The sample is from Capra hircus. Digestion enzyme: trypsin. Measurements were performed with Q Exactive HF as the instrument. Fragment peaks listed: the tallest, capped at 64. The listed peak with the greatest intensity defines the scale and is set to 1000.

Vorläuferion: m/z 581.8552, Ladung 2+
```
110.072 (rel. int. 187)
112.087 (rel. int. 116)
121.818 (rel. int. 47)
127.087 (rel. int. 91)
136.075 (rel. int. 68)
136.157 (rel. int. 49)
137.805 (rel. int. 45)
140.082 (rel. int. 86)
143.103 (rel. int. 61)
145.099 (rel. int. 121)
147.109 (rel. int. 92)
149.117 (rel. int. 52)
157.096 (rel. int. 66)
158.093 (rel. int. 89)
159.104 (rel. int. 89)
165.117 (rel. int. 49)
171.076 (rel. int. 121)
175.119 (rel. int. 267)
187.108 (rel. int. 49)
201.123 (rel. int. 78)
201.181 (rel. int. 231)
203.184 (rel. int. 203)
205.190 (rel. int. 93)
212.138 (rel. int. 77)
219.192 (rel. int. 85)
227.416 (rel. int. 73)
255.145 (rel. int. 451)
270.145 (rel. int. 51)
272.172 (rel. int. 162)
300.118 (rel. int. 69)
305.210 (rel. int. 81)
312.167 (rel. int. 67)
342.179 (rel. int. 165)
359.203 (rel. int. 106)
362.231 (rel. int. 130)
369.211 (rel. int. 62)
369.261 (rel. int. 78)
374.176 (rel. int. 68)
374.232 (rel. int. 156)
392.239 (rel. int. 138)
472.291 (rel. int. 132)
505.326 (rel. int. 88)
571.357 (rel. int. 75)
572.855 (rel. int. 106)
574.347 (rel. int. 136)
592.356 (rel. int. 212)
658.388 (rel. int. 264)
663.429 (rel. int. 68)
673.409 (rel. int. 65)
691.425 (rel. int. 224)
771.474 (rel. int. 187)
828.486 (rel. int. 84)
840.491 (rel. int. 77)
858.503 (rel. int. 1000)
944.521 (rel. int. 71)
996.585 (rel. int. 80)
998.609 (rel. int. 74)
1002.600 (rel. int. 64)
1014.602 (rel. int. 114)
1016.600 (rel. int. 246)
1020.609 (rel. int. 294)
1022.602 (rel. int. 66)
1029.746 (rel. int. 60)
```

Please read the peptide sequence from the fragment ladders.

Converting the precursor at m/z 581.8552 (2+) to neutral mass gives 1161.696 Da.

Reading from the C-terminal end, the y series starts at water plus a proton (19.018):
y1 175.119: +156.101 = R
y2 272.172: +97.053 = P
y3 359.203: +87.031 = S
y4 472.291: +113.088 = L/I
y5 571.357: +99.066 = V
y6 658.388: +87.031 = S
y7 771.474: +113.086 = L/I
Between the last y ion and the whole peptide (MH+): 391.23 = S with the terminal +304.21

b ions, from the N-terminus, starting at a proton (1.007):
b1 392.239: +391.232 = S with the terminal +304.21
b2 505.326: +113.087 = L/I
b3 592.356: +87.030 = S
b4 691.425: +99.069 = V

This spectrum was matched to (+304.21)-SLSVLSPR, which has a computed mass of 1161.702 Da. The ladders do not distinguish L from I.

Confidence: almost certain, 99%
Labelled peaks: {"y1": 175.119, "y2": 272.172, "y3": 359.203, "y4": 472.291, "y5": 571.357, "y6": 658.388, "y7": 771.474, "b1": 392.239, "b2": 505.326, "b3": 592.356, "b4": 691.425, "y1-NH3": 158.093, "y2-NH3": 255.145, "y3-NH3": 342.179, "b3-H2O": 574.347, "b4-H2O": 673.409, "a4": 663.429, "prec-H2O^2+": 572.855, "imm. R-NH3": 112.087, "whole tag": 305.210}